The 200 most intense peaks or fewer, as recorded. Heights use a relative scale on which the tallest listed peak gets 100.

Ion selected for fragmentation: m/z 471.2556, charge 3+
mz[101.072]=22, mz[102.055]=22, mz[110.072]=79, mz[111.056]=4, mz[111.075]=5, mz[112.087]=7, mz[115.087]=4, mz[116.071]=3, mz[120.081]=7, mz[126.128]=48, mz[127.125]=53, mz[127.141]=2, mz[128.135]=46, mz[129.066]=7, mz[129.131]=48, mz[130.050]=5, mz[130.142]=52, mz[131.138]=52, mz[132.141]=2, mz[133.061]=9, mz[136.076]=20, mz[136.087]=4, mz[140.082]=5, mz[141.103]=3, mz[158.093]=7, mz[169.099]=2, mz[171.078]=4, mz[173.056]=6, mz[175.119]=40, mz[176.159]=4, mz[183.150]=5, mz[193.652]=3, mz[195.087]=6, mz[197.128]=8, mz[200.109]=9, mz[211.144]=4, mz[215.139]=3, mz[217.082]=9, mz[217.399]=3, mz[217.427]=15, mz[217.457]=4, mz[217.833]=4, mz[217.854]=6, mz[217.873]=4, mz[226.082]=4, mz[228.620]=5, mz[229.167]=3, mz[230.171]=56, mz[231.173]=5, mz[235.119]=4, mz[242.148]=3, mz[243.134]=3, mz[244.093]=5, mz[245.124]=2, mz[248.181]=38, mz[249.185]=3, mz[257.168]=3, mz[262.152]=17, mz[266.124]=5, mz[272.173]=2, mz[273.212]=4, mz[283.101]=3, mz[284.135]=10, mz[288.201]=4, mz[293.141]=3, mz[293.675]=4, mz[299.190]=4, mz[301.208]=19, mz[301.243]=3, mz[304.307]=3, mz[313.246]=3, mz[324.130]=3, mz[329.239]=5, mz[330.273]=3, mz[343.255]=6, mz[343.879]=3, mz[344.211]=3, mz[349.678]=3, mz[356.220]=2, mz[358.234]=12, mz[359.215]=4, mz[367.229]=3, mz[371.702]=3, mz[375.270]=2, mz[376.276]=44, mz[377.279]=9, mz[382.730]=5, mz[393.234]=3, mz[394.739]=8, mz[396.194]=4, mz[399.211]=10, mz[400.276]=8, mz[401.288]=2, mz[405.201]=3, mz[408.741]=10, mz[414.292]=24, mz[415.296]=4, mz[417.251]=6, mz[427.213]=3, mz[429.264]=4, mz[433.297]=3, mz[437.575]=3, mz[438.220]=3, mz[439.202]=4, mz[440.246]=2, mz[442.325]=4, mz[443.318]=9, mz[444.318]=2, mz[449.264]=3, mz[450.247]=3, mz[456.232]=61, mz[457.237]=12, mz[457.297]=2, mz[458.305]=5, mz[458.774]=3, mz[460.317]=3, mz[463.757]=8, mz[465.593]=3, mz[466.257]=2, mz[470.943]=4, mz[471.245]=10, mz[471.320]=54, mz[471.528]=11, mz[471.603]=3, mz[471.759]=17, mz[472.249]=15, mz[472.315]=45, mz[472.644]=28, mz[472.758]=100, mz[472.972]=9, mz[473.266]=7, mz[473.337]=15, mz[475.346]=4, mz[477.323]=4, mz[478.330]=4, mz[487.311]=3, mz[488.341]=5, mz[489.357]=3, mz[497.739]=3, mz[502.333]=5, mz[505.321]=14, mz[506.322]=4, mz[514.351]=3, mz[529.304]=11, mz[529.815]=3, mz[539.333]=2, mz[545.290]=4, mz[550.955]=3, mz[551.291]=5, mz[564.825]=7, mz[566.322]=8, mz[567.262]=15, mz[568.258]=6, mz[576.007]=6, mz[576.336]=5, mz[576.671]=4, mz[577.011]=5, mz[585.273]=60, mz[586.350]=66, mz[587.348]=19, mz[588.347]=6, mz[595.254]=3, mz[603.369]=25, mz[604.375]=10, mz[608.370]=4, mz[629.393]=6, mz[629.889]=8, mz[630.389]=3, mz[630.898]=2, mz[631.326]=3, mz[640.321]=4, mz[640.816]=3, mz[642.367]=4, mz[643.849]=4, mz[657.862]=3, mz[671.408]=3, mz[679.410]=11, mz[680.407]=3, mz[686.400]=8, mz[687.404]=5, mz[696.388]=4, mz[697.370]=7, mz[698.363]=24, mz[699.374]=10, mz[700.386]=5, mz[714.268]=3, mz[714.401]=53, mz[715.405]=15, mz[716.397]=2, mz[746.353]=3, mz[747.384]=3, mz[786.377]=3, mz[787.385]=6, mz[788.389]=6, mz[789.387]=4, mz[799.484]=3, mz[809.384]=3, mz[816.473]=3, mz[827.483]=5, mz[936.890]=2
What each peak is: 101.072 Q immonium, 102.055 E immonium, 110.072 H immonium, 111.075 H immonium iso1, 112.087 R-NH3 immonium, 126.128 reporter ion, 127.125 reporter ion, 128.135 reporter ion, 129.131 reporter ion, 130.142 reporter ion, 131.138 reporter ion, 132.141 reporter ion iso1, 158.093 y1-NH3, 173.056 int(GD), 175.119 y1, 195.087 int(GH), 200.109 y3++, 215.139 int(LE-CO), 228.620 y4++, 230.171 cleaved tag, 231.173 cleaved tag iso1, 242.148 int(QL), 243.134 int(LE), 244.093 int(DQ), 245.124 y2-NH3, 262.152 y2, 273.212 a1, 284.135 y5-H2O++, 293.141 y5++, 301.208 b1, 324.130 int(EGH), 399.211 y3, 405.201 y7-NH3++, 414.292 b2, 415.296 b2 iso1, 438.220 y4-H2O, 439.202 y4-NH3, 443.318 a3, 444.318 a3 iso1, 456.232 y4, 457.237 y4 iso1, 567.262 y5-H2O, 585.273 y5, 696.388 b5-H2O, 697.370 b5-NH3, 698.363 y6, 714.401 b5, 715.405 b5 iso1, 799.484 a6, 809.384 y7-NH3, 827.483 b6
Sequence: [TMT6plex]-ALGDQLEGHSR 99%
PTMs: a TMT 6/10/11-plex tag on the N-terminus | Formula: C56[13C]4H99N18[15N]O20 | Calculated mass: 1410.7418 Da | Precursor error: +2.2 ppm | Cleavages seen: 8 of 10 | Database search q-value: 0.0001 | Measured neutral mass: 1410.745 Da | Residues whose order the peaks leave open: G3-Q5

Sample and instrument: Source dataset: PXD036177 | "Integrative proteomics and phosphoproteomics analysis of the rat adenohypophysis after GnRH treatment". The sample analysed here came from Rattus norvegicus. Experimental condition: material: adenohypophysis; multiplexed conditions: negative control and GnRH (gonadorelin) treated. Cleaved with trypsin. Acquisition: HCD on Q Exactive HF.